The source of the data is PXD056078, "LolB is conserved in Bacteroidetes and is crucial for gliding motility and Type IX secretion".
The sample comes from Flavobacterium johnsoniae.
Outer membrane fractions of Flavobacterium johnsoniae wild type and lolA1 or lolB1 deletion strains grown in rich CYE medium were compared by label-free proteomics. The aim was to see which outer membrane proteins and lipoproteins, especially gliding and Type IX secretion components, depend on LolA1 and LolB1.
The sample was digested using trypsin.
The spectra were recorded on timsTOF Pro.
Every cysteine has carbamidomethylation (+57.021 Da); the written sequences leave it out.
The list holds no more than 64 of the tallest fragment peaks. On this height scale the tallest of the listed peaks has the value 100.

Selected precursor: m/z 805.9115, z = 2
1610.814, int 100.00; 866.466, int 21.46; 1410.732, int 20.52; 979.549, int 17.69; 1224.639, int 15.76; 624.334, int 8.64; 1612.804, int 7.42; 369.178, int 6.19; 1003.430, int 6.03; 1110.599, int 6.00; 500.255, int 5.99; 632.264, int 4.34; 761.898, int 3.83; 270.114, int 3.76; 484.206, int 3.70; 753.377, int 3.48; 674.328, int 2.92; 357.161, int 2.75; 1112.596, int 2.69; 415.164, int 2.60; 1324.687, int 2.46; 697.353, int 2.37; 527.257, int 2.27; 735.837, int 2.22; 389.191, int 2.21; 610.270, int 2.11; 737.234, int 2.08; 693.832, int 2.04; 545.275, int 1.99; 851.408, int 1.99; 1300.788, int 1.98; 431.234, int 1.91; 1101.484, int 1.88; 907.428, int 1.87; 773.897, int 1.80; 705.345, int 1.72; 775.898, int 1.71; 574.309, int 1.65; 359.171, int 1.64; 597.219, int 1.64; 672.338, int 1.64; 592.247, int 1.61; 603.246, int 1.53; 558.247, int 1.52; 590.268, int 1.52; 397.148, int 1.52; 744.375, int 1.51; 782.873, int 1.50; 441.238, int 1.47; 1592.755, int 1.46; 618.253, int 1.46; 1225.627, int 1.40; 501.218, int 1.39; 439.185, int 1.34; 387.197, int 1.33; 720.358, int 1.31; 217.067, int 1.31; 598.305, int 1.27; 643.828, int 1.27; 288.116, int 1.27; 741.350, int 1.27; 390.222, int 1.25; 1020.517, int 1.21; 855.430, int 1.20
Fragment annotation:
  1610.814 p
  866.466 y7
  1410.732 y12
  979.549 y8
  1224.639 y10
  624.334 y5
  369.178 b4-H2O
  1110.599 y9
  632.264 b6
  484.206 b5-NH3
  753.377 y6
  697.353 y12-NH3²⁺
  288.116 b3
Proposed peptides:
* AESVNMILEYADKK (confidence 99%)
Modifications: none; Bond coverage: 8 of 13; Source protein: Ribosomal protein uS12 methylthiotransferase RimO (rimO, A5FA30); Taxon: Flavobacterium johnsoniae; Order not shown by the fragments: A1-E2, Y10-K14